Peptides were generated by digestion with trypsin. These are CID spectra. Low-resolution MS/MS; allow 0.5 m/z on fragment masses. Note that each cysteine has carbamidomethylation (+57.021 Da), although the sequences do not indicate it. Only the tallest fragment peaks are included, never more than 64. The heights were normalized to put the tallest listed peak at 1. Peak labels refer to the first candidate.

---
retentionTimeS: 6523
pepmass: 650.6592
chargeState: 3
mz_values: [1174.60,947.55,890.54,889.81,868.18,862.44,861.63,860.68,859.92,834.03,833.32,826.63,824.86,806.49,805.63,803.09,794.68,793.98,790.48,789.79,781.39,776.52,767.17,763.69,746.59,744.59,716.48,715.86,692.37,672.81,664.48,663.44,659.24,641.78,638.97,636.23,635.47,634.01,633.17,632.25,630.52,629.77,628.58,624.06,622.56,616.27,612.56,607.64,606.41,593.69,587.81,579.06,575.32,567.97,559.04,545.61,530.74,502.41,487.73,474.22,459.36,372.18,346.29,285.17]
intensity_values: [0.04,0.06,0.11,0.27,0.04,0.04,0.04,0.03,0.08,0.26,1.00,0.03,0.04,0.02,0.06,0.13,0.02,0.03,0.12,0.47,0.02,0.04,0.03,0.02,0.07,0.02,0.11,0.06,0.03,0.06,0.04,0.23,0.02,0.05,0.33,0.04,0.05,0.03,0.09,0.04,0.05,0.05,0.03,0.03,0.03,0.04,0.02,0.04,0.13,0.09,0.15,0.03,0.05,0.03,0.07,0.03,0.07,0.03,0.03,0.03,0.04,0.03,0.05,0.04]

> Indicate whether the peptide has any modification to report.
No modifications to list.

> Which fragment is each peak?
m/z 346.29: y3 +NGR
m/z 459.36: y4 +L
m/z 606.41: y5 +F
m/z 663.44: y6 +G
m/z 776.52: y7 +I
m/z 833.32: y8 +G
m/z 890.54: y9 +G
m/z 502.41: y10++ +I
m/z 567.97: y11++ +M
m/z 947.55: b8
m/z 474.22: b8++
m/z 1174.60: b11 +IGG
m/z 587.81: b11++
m/z 746.59: b14++ +IGF
m/z 803.09: b15++ +L
m/z 664.48: y6 iso1

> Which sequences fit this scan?
NFRDDPAMIGGIGFLNGR
Estimated confidence: 99%
Next best: nothing close

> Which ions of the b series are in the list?
b8, b11, b14 and b15.

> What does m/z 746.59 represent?
The signal at m/z 746.59 is annotated b14++: the first 14 residues (NFRDDPAMIGGIGF), charge 2+.

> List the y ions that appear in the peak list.
y3, y4, y5, y6, y7, y8, y9, y10 and y11.